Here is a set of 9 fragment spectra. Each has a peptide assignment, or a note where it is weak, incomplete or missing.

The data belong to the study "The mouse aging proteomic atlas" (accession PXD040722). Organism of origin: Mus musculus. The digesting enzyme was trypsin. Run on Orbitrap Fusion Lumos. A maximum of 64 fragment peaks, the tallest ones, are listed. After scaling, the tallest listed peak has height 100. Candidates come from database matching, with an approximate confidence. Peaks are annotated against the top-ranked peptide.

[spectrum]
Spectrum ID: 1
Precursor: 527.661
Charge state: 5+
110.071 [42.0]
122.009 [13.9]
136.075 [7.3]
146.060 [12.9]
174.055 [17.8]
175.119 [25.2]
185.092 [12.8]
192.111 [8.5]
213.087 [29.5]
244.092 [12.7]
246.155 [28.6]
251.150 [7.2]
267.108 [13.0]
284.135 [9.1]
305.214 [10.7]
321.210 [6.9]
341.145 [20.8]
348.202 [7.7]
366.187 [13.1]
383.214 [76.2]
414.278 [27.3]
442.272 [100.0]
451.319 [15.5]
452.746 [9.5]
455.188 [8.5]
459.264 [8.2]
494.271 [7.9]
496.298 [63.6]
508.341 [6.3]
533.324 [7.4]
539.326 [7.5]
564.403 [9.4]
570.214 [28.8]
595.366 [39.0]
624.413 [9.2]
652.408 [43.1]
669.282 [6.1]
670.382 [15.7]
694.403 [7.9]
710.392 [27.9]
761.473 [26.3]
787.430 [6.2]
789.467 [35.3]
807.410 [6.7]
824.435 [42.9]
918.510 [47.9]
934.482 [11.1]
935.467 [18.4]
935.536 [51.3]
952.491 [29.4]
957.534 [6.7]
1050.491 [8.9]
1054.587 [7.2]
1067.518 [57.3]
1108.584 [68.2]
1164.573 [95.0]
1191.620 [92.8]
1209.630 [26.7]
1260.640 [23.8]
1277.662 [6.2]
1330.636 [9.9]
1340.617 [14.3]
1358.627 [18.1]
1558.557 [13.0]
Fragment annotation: y1 (175.119), y2 (246.155), y3 (383.214), y3++ (192.111), y4 (496.298), y5 (595.366), y6 (710.392), y7 (824.435), y8 (952.491), y9 (1067.518), y10 (1164.573), y11 (1277.662), b1 (442.272), b2 (539.326), b3 (652.408), b4 (789.467), b5 (918.510), y3-NH3 (366.187), y7-NH3 (807.410), y8-H2O (934.482), y8-NH3 (935.467), y9-NH3 (1050.491), y11-NH3 (1260.640), a1 (414.278), a3 (624.413), a4 (761.473), int PD-CO (185.092), int PD (213.087), int DQ (244.092), int LH (251.150), int HE (267.108), int PDQ (341.145), int PLH (348.202), int PDQN (455.188), int PDQND (570.214), int PDQNDV (669.282), imm(H) (110.071), whole tag (305.214)
Leading candidate: [+304.2071]-HPLHEWTC[+45.9877]LPDQNDVIHAR via the M+3 peak
Match confidence: fairly high
From protein: Nebulin (Neb, A0A571BF58)

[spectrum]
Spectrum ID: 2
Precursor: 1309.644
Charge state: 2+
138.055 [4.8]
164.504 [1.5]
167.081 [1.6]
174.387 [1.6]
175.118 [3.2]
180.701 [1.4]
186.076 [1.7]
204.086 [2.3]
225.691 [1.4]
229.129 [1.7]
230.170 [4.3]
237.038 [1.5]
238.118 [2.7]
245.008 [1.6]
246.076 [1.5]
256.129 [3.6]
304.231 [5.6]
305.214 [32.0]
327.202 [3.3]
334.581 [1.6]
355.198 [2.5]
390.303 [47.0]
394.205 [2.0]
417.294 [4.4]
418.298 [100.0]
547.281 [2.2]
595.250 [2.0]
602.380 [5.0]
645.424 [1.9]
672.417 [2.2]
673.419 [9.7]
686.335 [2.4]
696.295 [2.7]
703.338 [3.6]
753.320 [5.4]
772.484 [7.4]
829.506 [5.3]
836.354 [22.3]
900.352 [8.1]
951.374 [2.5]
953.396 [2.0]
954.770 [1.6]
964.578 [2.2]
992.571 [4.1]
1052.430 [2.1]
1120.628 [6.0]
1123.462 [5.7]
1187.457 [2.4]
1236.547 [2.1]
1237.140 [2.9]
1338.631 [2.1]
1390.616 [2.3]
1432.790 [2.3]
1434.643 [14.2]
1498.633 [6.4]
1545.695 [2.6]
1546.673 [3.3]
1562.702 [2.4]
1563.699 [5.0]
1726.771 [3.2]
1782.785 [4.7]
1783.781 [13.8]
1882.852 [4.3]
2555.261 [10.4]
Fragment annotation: y1 (175.118), y4 (595.250), y5 (696.295), y6 (753.320), y7 (900.352), y10 (1187.457), y13 (1498.633), b1 (418.298), b3 (602.380), b4 (673.419), b5 (772.484), b6 (829.506), b7 (992.571), b8 (1120.628), y7-CH4SO (836.354), y8-CH4SO (951.374), y9-CH4SO (1052.430), y10-CH4SO (1123.462), y11-CH4SO (1236.547), y13-CH4SO (1434.643), y14-CH4SO (1562.702), y16-CH4SO (1782.785), a1 (390.303), a4 (645.424), a7 (964.578), int PSA-H2O (238.118), int PSA (256.129), int PSAV (355.198), whole tag (305.214)
Leading candidate: (tmtpro)-IPSAVGYQPTLATDM(ox)GTM(diox)QER
Match confidence: fairly high
Modifications: a TMTpro tag on the N-terminus, oxidation on M15 and dioxidation on M18
From protein: ATP synthase F(1) complex catalytic subunit beta, mitochondrial (Atp5f1b, P56480)
Residues the ladder does not order: P2-S3, P9-L11, A12-D14, M18-E20

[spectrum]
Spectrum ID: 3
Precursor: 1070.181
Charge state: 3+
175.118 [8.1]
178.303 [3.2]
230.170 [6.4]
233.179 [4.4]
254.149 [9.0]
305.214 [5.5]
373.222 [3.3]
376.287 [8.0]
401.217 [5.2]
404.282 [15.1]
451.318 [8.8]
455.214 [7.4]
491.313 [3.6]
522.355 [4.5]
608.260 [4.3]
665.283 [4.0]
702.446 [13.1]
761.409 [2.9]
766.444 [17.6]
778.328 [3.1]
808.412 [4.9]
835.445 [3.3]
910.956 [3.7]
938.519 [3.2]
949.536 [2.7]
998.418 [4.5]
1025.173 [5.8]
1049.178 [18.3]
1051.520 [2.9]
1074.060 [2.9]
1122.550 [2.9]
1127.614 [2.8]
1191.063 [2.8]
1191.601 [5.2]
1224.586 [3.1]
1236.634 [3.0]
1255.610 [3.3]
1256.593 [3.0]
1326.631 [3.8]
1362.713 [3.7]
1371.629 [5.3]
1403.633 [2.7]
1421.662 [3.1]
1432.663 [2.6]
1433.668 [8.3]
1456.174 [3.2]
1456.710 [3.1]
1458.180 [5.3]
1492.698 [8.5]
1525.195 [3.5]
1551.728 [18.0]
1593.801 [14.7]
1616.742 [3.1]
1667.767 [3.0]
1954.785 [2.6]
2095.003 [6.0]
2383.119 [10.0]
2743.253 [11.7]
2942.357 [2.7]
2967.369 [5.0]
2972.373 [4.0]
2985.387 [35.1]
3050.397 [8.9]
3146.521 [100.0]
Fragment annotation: y1 (175.118), y5 (608.260), b1 (404.282), b2 (491.313), b6 (835.445), b8 (1051.520), b9 (1122.550), b13 (1593.801), b18++ (1074.060), y7-CH4SO (778.328), y9-CH4SO (998.418), y11-CH4SO (1224.586), y12-H2O (1371.629), y14-CH4SO (1551.728), a1 (376.287), whole tag (305.214)
Leading candidate: [+304.2071]-VSGSEASEALSRDPETLLGYSM[+15.9949]VGC[+45.9877]QR
Match confidence: fairly high
From protein: Fatty acid synthase (Fasn, P19096)

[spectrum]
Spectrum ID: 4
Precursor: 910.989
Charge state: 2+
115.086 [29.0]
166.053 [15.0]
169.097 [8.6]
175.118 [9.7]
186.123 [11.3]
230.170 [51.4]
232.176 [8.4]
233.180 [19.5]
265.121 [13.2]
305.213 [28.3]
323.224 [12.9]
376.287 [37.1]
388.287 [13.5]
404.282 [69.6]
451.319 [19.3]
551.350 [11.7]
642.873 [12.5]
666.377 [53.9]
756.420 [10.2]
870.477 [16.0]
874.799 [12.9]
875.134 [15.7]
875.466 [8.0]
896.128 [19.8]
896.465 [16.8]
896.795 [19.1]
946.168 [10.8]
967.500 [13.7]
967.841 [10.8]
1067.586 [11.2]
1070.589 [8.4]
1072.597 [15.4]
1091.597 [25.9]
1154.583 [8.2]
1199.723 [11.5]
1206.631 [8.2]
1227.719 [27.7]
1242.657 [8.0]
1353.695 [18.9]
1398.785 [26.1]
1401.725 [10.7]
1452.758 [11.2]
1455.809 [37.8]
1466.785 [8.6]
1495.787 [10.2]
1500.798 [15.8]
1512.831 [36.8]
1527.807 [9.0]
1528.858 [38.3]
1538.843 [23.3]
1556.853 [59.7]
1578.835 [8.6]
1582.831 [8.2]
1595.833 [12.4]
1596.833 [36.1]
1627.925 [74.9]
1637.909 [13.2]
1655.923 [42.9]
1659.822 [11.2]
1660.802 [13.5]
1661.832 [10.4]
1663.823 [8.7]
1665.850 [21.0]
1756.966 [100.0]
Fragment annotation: y1 (166.053), y2 (265.121), b1 (404.282), b2 (551.350), b3 (666.377), b5 (1227.719), b6++ (642.873), b7 (1398.785), b8 (1455.809), b9 (1556.853), b10 (1655.923), y8-CH4SO (1091.597), y9-CH4SO (1206.631), y10-CH4SO (1353.695), b9-H2O (1538.843), b10-H2O (1637.909), a1 (376.287), a5 (1199.723), a9 (1528.858), a10 (1627.925), whole tag (305.213)
Leading candidate: (tmtpro)-VFDK(tmtpro)EGNGTVM(ox)
Match confidence: high
Modifications: a TMTpro tag on the N-terminus, a TMTpro tag on K4 and oxidation on M11
Residues the ladder does not order: K4-E5

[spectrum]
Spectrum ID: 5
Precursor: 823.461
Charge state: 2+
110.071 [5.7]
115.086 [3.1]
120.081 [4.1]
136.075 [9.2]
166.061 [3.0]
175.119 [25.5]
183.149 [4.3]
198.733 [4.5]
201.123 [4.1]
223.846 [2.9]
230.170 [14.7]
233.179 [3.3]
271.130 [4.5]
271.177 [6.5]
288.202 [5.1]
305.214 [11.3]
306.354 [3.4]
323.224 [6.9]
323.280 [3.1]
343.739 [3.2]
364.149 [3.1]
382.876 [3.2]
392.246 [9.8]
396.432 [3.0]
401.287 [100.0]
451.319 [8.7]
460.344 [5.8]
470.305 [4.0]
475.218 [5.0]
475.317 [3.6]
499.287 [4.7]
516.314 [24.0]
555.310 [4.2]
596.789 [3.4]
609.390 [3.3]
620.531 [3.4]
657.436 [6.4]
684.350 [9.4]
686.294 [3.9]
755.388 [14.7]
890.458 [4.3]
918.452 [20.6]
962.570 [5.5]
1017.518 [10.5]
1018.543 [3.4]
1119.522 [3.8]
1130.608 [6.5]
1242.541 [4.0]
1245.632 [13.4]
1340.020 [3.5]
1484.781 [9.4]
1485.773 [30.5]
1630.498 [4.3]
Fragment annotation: y1 (175.119), y2 (288.202), y3 (401.287), y4 (516.314), y8 (962.570), b1 (392.246), b2 (555.310), b3 (684.350), b4 (755.388), b5 (918.452), b6 (1017.518), b7 (1130.608), b8 (1245.632), y2-NH3 (271.177), y4-NH3 (499.287), a5 (890.458), int YEA (364.149), imm(Y) (136.075), whole tag (305.214)
Leading candidate: (tmtpro)-SYEAYVLN(deam)IIR
Match confidence: high
Modifications: a TMTpro tag on the N-terminus and deamidation on N8
From protein: Sodium/potassium-transporting ATPase subunit beta-1 (Atp1b1, P14094)
Residues the ladder does not order: none

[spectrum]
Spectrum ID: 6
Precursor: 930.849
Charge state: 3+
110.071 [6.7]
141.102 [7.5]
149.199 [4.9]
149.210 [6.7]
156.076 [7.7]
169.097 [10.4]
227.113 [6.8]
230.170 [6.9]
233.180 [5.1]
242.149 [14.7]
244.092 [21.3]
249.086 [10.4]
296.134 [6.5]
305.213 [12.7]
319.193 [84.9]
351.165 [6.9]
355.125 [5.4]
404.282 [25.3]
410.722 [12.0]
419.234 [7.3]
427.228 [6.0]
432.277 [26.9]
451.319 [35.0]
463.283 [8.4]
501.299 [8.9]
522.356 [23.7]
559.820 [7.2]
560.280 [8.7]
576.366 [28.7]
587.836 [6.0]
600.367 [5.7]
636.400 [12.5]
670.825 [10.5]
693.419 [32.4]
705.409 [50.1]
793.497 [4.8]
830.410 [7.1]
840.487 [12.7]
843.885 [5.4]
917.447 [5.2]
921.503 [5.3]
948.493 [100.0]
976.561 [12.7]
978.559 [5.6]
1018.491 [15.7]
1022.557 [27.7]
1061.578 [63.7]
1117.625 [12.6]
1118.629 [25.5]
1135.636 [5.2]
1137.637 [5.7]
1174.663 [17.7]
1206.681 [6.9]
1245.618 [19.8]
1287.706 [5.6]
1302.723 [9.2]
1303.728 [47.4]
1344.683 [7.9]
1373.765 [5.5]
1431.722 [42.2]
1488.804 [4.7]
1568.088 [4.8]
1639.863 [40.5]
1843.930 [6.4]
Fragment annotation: y1 (451.319), y2 (522.356), y3 (636.400), y4 (693.419), y5 (840.487), y7 (1022.557), y8 (1135.636), y9 (1206.681), y10 (1303.728), y12 (1488.804), b2 (463.283), b3 (576.366), b4 (705.409), b6 (948.493), b7 (1061.578), b8 (1174.663), b9 (1302.723), b10 (1373.765), y8-H2O (1117.625), int PA-CO (141.102), int PA (169.097), int QI (242.149), int DQ (244.092), int IQAN (427.228), whole tag (305.213)
Leading candidate: (tmtpro)-GTLEDQIIQANPALE(-h2o)AFGNAK(tmtpro)
Match confidence: fairly high
Modifications: a TMTpro tag on the N-terminus, dehydration on E15 and a TMTpro tag on K21
Residues the ladder does not order: G1-T2, D5-Q6, E15-A16

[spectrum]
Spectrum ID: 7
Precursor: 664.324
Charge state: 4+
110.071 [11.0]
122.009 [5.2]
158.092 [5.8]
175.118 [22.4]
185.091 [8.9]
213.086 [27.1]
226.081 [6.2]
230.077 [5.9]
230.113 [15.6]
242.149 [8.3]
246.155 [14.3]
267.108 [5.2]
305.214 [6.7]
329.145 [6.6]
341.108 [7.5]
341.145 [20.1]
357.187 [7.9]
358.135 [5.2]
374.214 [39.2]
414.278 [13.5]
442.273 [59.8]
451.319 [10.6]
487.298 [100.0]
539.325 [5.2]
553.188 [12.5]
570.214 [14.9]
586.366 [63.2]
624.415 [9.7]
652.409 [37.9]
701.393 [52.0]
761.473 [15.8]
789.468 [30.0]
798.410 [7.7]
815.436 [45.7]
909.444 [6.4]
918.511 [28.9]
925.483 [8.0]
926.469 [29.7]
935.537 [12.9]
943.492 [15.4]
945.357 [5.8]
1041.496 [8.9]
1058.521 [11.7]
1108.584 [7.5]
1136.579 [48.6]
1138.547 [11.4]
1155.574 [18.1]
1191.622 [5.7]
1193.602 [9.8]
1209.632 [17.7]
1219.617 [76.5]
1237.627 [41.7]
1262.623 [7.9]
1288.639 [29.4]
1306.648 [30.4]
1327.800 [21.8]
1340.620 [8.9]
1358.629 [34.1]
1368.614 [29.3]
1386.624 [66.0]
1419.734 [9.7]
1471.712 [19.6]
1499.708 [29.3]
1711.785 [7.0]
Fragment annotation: y1 (175.118), y2 (246.155), y3 (374.214), y4 (487.298), y5 (586.366), y6 (701.393), y7 (815.436), y8 (943.492), y9 (1058.521), y10 (1155.574), b1 (442.273), b2 (539.325), b3 (652.409), b4 (789.468), b5 (918.511), b6 (1136.579), b7 (1237.627), b8 (1386.624), b9 (1499.708), b11 (1711.785), y1-NH3 (158.092), y3-NH3 (357.187), y7-NH3 (798.410), y8-H2O (925.483), y8-NH3 (926.469), y9-NH3 (1041.496), y10-NH3 (1138.547), b7-H2O (1219.617), b8-H2O (1368.614), a1 (414.278), a3 (624.415), a4 (761.473), a6 (1108.584), a7 (1209.632), a8 (1358.629), a9 (1471.712), int PD-CO (185.091), int PD (213.086), int ND (230.077), int IQ (242.149), int HE (267.108), int NDV (329.145), int PDQ (341.145), int DQN (358.135), int PDQND (570.214), imm(H) (110.071), whole tag (305.214)
Leading candidate: [+304.2071]-HPLHEW[+31.9898]TC[+45.9877]LPDQNDVIQAR
Match confidence: low

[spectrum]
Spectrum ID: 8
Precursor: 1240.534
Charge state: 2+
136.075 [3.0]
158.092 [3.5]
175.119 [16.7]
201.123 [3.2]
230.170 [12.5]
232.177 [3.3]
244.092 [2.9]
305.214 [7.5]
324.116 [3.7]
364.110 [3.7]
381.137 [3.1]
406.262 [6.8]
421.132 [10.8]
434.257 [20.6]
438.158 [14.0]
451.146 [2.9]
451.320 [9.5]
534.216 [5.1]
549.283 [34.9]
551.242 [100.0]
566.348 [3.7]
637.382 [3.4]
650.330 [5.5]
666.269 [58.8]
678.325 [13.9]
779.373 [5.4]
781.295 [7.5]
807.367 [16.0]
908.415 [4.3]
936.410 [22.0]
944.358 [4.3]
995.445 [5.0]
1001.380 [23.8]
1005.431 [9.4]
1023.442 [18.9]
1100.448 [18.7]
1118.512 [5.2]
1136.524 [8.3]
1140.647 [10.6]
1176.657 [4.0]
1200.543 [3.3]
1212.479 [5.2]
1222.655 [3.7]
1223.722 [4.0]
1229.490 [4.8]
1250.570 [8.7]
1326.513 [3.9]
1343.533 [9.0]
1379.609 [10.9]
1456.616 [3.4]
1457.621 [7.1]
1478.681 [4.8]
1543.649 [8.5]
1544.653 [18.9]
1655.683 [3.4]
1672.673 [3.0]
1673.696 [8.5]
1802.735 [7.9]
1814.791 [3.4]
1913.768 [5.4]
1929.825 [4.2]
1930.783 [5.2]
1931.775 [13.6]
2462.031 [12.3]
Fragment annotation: y1 (175.119), y2 (324.116), y3 (381.137), y4 (438.158), y5 (551.242), y6 (666.269), y7 (781.295), y8 (944.358), y9 (1001.380), y10 (1100.448), y11 (1229.490), y12 (1343.533), y13 (1456.616), y14 (1543.649), y17 (1930.783), b1 (434.257), b2 (549.283), b3 (678.325), b4 (807.367), b5 (936.410), b6 (1023.442), b7 (1136.524), b8 (1250.570), b9 (1379.609), b10 (1478.681), y1-NH3 (158.092), y3-NH3 (364.110), y4-NH3 (421.132), y5-NH3 (534.216), y12-NH3 (1326.513), b6-H2O (1005.431), b7-H2O (1118.512), a1 (406.262), a3 (650.330), a4 (779.373), a5 (908.415), a6 (995.445), int SL (201.123), int NE (244.092), int GYDD (451.146), imm(Y) (136.075), whole tag (305.214), y13 M+1 (1457.621), y14 M+1 (1544.653), y17 M+1 (1931.775)
Leading candidate: [+304.2071]-EDEEESLNEVGYDDIGGC[+45.9877]R via the M+1 peak
Match confidence: fairly high
From protein: Transitional endoplasmic reticulum ATPase (Vcp, Q01853)

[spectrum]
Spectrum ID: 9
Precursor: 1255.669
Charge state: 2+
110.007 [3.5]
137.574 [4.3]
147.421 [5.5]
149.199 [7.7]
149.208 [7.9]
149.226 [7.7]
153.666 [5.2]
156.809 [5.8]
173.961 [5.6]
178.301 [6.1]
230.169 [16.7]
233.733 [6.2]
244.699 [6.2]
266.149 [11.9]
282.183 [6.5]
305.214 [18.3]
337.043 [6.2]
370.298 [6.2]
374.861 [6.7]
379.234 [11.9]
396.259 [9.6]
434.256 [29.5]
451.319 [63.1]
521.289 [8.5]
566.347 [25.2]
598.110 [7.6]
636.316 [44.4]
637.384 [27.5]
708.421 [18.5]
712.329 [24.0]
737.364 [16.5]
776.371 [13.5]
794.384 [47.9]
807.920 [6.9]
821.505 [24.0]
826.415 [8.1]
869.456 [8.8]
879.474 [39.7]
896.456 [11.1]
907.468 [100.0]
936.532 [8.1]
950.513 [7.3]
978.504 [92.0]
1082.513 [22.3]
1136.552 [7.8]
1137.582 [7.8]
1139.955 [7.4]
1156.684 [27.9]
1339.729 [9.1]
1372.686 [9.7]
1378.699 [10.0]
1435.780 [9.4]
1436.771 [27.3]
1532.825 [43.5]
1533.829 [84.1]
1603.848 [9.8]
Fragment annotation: y1 (451.319), y2 (566.347), y3 (637.384), y4 (708.421), y5 (821.505), y6 (936.532), y10 (1435.780), y11 (1532.825), b1 (434.256), b2 (521.289), b3 (636.316), b4 (737.364), b5 (794.384), b6 (907.468), b7 (978.504), y7-NH3 (1137.582), b5-H2O (776.371), a6 (879.474), a7 (950.513), int APP (266.149), int LAP (282.183), int LAPP (379.234), int PPALW(diox)D (712.329), whole tag (305.214)
Leading candidate: (tmtpro)-ESDTGLAPPALW(diox)DLAADK(tmtpro)
Match confidence: fairly high
Modifications: a TMTpro tag on the N-terminus, dioxidation on W12 and a TMTpro tag on K18
From protein: 26S proteasome regulatory subunit 7 (Psmc2, P46471)
Residues the ladder does not order: P9-W12